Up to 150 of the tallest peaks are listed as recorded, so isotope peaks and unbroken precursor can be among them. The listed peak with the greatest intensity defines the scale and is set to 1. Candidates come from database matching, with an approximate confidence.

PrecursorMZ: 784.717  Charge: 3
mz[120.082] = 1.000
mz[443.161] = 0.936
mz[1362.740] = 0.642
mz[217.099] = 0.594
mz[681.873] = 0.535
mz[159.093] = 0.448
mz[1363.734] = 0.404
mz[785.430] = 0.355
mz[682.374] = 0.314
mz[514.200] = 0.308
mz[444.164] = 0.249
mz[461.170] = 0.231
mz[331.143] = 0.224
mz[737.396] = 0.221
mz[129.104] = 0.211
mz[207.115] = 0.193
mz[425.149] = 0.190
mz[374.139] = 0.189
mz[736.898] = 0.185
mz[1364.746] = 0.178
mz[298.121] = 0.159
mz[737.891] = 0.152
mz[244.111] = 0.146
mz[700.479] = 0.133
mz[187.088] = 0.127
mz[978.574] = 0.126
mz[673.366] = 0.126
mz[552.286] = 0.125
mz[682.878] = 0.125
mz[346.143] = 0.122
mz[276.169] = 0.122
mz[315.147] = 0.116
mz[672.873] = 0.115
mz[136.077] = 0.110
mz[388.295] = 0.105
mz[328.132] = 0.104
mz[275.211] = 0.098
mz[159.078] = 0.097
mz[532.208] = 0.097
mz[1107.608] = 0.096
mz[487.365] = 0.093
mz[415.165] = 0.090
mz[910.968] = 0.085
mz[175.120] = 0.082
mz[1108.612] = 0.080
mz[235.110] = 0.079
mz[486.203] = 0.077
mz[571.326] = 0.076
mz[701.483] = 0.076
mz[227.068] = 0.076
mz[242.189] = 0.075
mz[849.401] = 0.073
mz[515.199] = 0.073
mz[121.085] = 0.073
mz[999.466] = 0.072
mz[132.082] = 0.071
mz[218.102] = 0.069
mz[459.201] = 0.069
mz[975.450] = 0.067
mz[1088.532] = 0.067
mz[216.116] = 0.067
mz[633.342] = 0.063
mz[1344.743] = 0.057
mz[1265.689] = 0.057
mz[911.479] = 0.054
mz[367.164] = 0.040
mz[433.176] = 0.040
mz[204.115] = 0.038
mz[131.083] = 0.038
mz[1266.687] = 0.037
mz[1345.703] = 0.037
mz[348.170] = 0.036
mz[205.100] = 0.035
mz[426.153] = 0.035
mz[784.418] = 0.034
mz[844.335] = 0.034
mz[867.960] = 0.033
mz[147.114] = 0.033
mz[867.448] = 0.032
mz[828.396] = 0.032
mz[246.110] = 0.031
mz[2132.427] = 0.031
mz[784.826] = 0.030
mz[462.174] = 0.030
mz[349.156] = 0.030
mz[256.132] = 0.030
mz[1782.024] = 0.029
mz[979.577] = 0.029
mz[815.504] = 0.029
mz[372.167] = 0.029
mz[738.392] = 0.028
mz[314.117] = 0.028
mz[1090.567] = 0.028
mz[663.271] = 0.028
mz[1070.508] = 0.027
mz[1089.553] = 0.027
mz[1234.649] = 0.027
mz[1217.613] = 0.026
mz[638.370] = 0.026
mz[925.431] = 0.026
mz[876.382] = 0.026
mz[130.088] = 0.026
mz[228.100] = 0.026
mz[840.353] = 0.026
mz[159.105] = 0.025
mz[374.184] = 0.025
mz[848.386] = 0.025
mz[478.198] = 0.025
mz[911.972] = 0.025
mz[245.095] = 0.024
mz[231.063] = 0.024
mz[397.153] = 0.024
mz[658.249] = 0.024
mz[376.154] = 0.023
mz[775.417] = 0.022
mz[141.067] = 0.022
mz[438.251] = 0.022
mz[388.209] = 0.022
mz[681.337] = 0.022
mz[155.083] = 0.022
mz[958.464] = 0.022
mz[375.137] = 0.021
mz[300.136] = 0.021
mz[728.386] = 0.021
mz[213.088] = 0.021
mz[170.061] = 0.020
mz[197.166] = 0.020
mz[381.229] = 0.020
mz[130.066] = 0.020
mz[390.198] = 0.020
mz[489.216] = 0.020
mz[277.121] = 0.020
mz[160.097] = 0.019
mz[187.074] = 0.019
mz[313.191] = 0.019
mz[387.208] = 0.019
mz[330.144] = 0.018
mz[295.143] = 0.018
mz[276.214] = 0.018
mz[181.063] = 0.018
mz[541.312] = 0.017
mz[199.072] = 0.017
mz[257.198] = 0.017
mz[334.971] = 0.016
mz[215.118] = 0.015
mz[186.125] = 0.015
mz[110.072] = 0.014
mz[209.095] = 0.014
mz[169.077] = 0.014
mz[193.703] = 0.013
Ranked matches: {"(pyro)-QDFSASGWQPGTEYDNVVLKK": "99%"}
PTMs: cyclisation to pyroglutamate on the N-terminus; Elemental formula: C106H154N26O35; Monoisotopic mass: 2351.1070 Da; Matched intensity: 76%; Protein match: Docking protein 2 (DOK2, O60496); Residues: 389-409; Residues whose order the peaks leave open: Q1-D2, G7-Q9, G11-T12, N16-V17
Peak annotations: 120.08 [immonium F] | 121.09 [immonium F 13C] | 129.10 [y1-H2O] | 130.09 [y1-NH3] | 131.08 [int(SA-CO)] | 136.08 [immonium Y] | 141.07 [int(SA-H2O)] | 147.11 [y1] | 155.08 [int(PG)] | 159.08 [int(SA)] | 159.09 [immonium W] | 160.10 [immonium W 13C] | 199.07 [a2] | 207.12 [int(FS-CO)] | 216.12 [int(GW-CO)] | 217.10 [int(FS-H2O)] | 218.10 [int(FS-H2O) 13C] | 227.07 [b2] | 228.10 [int(SAS-H2O)] | 235.11 [int(FS)] | 242.19 [int(LK)] | 244.11 [int(GW)] | 246.11 [int(SAS)] | 256.13 [int(PGT)] | 257.20 [y2-H2O] | 275.21 [y2] | 276.21 [y2 13C] | 313.19 [int(NVV)] | 315.15 [int(WQ)] | 331.14 [int(SGW)] | 346.14 [a3] | 372.17 [int(GWQ)] | 374.14 [b3] | 388.30 [y3] | 433.18 [a4] | 443.16 [b4-H2O] | 444.16 [b4-H2O 13C] | 459.20 [int(SGWQ)] | 461.17 [b4] | 462.17 [b4 13C] | 487.37 [y4] | 514.20 [b5-H2O] | 515.20 [b5-H2O 13C] | 532.21 [b5] | 633.34 [y11²⁺] | 658.25 [b7-H2O] | 663.27 [int(PGTEYD)] | 672.87 [y12-H2O²⁺] | 673.37 [y12-NH3²⁺] | 681.87 [y12²⁺] | 682.37 [y12²⁺ 13C] | 682.88 [y12²⁺ 13C2] | 700.48 [y6] | 701.48 [y6 13C] | 736.90 [y13-H2O²⁺] | 737.40 [y13-NH3²⁺] | 737.89 [y13-NH3²⁺ 13C] | 738.39 [y13-NH3²⁺ 13C2] | 815.50 [y7] | 844.34 [b8-H2O] | 867.45 [y15²⁺] | 910.97 [y16²⁺] | 978.57 [y8] | 979.58 [y8 13C] | 1107.61 [y9] | 1108.61 [y9 13C] | 1265.69 [y11] | 1266.69 [y11 13C] | 1344.74 [y12-H2O] | 1345.70 [y12-NH3] | 1362.74 [y12] | 1363.73 [y12 13C] | 1364.75 [y12 13C2]

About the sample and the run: The sample was obtained from Homo sapiens. Spectra were acquired by HCD fragmentation.